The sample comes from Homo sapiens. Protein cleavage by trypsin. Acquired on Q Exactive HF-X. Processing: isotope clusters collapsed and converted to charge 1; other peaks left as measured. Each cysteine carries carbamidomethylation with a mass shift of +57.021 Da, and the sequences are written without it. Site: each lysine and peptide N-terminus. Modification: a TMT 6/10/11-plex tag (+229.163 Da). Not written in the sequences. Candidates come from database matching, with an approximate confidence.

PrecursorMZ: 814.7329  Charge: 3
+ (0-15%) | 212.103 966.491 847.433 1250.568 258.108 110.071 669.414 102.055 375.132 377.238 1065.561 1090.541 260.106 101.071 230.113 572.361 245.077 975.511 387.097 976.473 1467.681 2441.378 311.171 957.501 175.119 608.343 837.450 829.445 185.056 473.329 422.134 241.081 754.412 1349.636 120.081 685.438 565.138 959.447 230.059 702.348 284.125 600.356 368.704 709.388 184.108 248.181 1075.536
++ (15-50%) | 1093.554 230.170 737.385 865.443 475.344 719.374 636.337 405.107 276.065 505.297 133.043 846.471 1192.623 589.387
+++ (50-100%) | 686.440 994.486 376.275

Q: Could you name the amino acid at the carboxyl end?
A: K = lysine.

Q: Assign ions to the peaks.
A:
376.275,y1 +K
475.344,y2 +V
589.387,y3 +N
686.440,y4 +P
846.471,y5 +C
975.511,y6 +E
1090.541,y7 +D
1250.568,y8 +C
1349.636,y9 +V
377.238,b1 +F
505.297,b2 +Q
636.337,b3 +M
737.385,b4 +T
865.443,b5 +Q
994.486,b6 +E
1093.554,b7 +V
1192.623,b8 +V
1467.681,b10 +CD
572.361,y3-NH3
669.414,y4-NH3
829.445,y5-NH3
957.501,y6-H2O
719.374,b4-H2O
847.433,b5-H2O
976.473,b6-H2O
1075.536,b7-H2O
608.343,a3
709.388,a4
837.450,a5
966.491,a6
1065.561,a7
184.108,internal PN-CO
212.103,internal PN
230.113,internal TQ
245.077,internal DE
258.108,internal QE
260.106,internal QM
276.065,internal CD
311.171,internal PNV
375.132,internal VCD
387.097,internal CDE-H2O
405.107,internal CDE
565.138,internal CDEC
101.071,imm. Q
102.055,imm. E
120.081,imm. F
133.043,imm. C(cam)
230.170,tag ion

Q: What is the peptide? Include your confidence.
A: {"FQMTQEVVCDECPNVK": "99%"}